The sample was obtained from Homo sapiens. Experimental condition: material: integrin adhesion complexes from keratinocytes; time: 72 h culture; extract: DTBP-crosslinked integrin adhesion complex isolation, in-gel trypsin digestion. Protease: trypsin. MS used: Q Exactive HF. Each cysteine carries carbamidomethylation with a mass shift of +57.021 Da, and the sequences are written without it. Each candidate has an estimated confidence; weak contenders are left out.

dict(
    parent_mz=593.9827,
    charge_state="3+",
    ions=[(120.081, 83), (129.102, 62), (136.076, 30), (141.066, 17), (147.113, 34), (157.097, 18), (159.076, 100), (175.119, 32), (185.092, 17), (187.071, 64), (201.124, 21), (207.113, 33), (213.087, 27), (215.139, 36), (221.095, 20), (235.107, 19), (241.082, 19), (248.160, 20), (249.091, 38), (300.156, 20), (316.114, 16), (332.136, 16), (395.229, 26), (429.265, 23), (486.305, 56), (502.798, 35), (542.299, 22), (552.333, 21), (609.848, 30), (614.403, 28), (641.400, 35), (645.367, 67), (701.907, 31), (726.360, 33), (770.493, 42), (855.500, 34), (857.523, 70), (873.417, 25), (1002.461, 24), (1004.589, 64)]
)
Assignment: M[Oxidation]TELADVFSGVKPLTR
ID confidence: 0.99
Modified residues: oxidation on M1 | Calculated monoisotopic mass: 1778.9237 Da | Precursor mass error: +1.5 ppm | Matched intensity: 72% | Cleavages seen: 11 of 15 | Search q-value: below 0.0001 | Precursor neutral mass: 1778.926 Da | Stretches of unproven order: M1-T2, G10-V11, P13-T15
Ions assigned: imm F at 120.08, internal-GV-CO at 129.10, internal-GV at 157.10, internal-AD-CO at 159.08, y1 at 175.12, b2-CH4SO at 185.09, internal-AD at 187.07, internal-FS-CO at 207.11, internal-LT at 215.14, a2 at 221.10, internal-FS at 235.11, b2 at 249.09, internal-LAD at 300.16, y8(2+) at 429.27, y4 at 486.31, y9(2+) at 502.80, y10(2+) at 552.33, y11(2+) at 609.85, y5 at 614.40, y12(2+) at 645.37, y13(2+) at 701.91, y7 at 770.49, y8 at 857.52, y9 at 1004.59